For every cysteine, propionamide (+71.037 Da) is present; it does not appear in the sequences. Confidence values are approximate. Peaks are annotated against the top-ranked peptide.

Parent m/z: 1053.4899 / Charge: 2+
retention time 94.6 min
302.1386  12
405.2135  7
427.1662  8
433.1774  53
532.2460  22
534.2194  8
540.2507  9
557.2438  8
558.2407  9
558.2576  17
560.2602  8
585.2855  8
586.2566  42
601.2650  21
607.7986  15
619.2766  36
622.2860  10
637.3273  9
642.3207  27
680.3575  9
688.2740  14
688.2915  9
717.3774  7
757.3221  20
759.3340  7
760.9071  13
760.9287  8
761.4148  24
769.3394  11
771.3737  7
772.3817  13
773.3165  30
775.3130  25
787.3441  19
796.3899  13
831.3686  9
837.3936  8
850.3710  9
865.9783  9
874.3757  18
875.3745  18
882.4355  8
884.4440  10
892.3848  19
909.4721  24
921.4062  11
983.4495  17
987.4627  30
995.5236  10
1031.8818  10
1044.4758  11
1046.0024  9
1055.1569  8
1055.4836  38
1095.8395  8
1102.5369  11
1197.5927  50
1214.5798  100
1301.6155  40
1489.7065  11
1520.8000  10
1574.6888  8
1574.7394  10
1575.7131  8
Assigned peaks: 850.3710 = y6; 921.4062 = y7 +A; 1214.5798 = y10 +PPV; 607.7986 = y10(2+); 1301.6155 = y11 +S; 1574.7394 = y13 +SW; 837.3936 = y14(2+) +V; 302.1386 = b3 +DSV; 433.1774 = b4 +M; 532.2460 = b5 +V; 619.2766 = b6 +S; 892.3848 = b8 +WS; 987.4627 = y17-NH3(2+); 601.2650 = b6-H2O; 787.3441 = b7-H2O; 874.3757 = b8-H2O; 1044.4758 = parent-H2O(2+); 405.2135 = int(VASF); 875.3745 = b8-H2O+i
Assignment: DSVMVSWSPPVASFDYYR
Estimated confidence: good
Modified residues: none; Formula: C97H136N22O29S; Calculated mass: 2104.9564 Da; Precursor mass error: +4.2 ppm; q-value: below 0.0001; From protein: Tenascin-R (TNR, Q92752); Protein's organism: Homo sapiens; Order not fixed by the main ion series: D1-V3, P9-V11, S13-R18

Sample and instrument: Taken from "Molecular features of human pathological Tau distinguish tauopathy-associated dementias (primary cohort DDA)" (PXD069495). Taxonomy: Homo sapiens. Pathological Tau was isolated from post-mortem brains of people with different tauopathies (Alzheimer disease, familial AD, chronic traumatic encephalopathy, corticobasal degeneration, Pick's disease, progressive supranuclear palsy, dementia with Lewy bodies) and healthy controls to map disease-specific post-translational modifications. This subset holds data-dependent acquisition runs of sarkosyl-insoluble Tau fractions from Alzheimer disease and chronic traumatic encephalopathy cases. Sample conditions: material: cerebral cortex; clinical group: chronic traumatic encephalopathy; extract: sarkosyl-insoluble fraction. Protease for the digest: trypsin. For these measurements the instrument was timsTOF Pro.